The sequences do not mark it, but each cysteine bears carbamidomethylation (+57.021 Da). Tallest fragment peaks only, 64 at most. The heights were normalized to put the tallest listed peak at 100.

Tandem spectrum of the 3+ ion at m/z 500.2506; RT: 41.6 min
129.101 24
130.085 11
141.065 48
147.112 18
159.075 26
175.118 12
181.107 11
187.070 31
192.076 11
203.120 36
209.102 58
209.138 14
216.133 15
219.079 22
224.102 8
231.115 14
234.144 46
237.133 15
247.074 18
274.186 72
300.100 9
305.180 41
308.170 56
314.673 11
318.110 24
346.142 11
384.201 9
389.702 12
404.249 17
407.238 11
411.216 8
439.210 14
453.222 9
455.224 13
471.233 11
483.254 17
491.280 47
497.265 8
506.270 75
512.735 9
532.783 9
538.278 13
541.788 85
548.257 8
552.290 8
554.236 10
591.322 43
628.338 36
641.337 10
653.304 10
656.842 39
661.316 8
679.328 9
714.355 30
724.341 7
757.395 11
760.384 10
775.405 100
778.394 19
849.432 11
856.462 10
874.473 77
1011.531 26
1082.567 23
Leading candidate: ADMVAHVFHSVASK (prob. 99%)
Mass error: -6.6 ppm | Matched intensity: 79% | Observed mass: 1497.730 Da
Peak annotations:
y1-H2O 129.101
y1-NH3 130.085
y1 147.112
a2 159.075
internal AH-CO 181.107
b2 187.070
internal MV-CO 203.120
internal AH 209.102
internal HV-CO 209.138
y2-H2O 216.133
internal DM-CO 219.079
internal MV 231.115
y2 234.144
internal HV 237.133
internal DM 247.074
b3-H2O 300.100
y3 305.180
internal VAH 308.170
y6++ 314.673
b3 318.110
internal DMV 346.142
internal HVF 384.201
y4 404.249
internal VAHV 407.238
internal MVAH 439.210
internal VFHS 471.233
y5 491.280
y9-H2O++ 497.265
y9++ 506.270
y10-H2O++ 532.783
y10++ 541.788
b10++ 548.257
y11++ 591.322
y6 628.338
y12++ 656.842
y13++ 714.355
b7 724.341
y7-H2O 757.395
y7 775.405
y8-H2O 856.462
y8 874.473
y9 1011.531
y10 1082.567

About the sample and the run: The proteins had been digested by trypsin. Precursors were fragmented using HCD; instrument: Orbitrap Fusion Lumos.